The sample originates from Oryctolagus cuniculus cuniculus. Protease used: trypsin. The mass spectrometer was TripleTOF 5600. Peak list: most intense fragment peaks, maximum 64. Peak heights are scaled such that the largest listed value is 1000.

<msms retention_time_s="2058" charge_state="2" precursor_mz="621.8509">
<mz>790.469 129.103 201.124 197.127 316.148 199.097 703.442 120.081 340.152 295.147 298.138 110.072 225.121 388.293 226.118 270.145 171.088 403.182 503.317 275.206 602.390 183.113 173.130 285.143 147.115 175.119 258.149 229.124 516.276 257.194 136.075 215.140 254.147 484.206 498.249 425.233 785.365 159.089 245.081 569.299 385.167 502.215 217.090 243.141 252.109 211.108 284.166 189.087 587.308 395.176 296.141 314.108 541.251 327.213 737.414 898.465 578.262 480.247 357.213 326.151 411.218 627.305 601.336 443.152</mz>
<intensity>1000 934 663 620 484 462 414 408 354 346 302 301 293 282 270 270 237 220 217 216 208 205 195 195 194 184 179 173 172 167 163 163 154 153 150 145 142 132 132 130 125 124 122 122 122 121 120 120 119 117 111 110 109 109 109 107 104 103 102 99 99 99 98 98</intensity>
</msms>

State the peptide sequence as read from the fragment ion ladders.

The precursor is at m/z 621.8509, its charge is 2+, and its neutral mass is 1241.687 Da.

The y series goes from the C-terminus, and its starting value is water plus a proton (19.018):
y1 147.115: +128.097 = K
y2 275.206: +128.091 = K
y3 388.293: +113.087 = L/I
y4 503.317: +115.024 = D
y5 602.390: +99.073 = V
y6 703.442: +101.052 = T
y7 790.469: +87.027 = S
Gap between the last y ion and the whole peptide (MH+): 452.23 = a stretch that the mass alone does not identify

b series | from N-terminus | start H+ (1.007):
b ion 225.121: +224.114 = a stretch that the mass alone does not identify
b ion 340.152: +115.031 = D

The complement of y 790.469 lies 113.08 from b 340.152: L/I

From these steps alone: (224.114 Da)DLSTVDLKK. Leu and Ile weigh the same, so both are written L.

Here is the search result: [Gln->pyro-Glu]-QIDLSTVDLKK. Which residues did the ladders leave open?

Gap 224.114 -> [Gln->pyro-Glu]-QI (224.116)
The whole peptide comes to 1241.687 Da, against 1241.687 measured.

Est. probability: 0.99
Peak identities: y1 (147.115) | y2 (275.206) | y3 (388.293) | y4 (503.317) | y5 (602.390) | y6 (703.442) | y7 (790.469) | b2 (225.121) | b3 (340.152) | y1-H2O (129.103) | a2 (197.127) | internal DLK (357.213) | internal STVD (403.182)